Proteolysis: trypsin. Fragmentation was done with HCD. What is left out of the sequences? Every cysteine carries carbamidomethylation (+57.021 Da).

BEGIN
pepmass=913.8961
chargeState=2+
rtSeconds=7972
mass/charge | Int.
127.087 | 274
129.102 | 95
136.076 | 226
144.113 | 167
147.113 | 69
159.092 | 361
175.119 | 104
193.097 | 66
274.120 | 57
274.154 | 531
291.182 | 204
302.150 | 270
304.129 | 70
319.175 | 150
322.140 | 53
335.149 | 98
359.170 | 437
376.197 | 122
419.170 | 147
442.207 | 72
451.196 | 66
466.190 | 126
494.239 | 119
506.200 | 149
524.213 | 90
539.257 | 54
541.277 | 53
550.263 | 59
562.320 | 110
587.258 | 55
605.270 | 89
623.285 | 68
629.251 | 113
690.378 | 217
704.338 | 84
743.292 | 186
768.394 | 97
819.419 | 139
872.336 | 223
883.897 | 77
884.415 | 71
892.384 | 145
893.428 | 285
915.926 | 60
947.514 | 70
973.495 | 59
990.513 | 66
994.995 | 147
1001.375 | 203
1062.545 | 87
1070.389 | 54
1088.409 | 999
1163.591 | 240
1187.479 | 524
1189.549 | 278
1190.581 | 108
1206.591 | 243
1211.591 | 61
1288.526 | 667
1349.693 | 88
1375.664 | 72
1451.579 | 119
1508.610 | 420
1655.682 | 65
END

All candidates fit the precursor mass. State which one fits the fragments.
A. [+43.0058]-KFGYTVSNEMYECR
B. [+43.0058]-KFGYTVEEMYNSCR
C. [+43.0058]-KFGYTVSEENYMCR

Result: C, [+43.0058]-KFGYTVSEENYMCR. b and y ions matched: 12 for A, 11 for B and 16 for C.

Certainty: 99%
Peak labels:
- 1088.409: y8
- 1288.526: y10
- 1187.479: y9
- 359.170: b3-NH3
- 1508.610: y12
- 302.150: b2-NH3
- 136.076: Imm-Y
- 872.336: y6
- 291.182: a2
- 1001.375: y7
- 743.292: y5
- 144.113: a1
- 319.175: b2
- 466.190: y3
- 376.197: b3
- 1451.579: y11
- 629.251: y4
- 175.119: y1
- 335.149: y2
- 304.129: int(GYT-H2O)
- 623.285: b5-NH3
- 1655.682: y13
- 539.257: b4
- 322.140: int(GYT)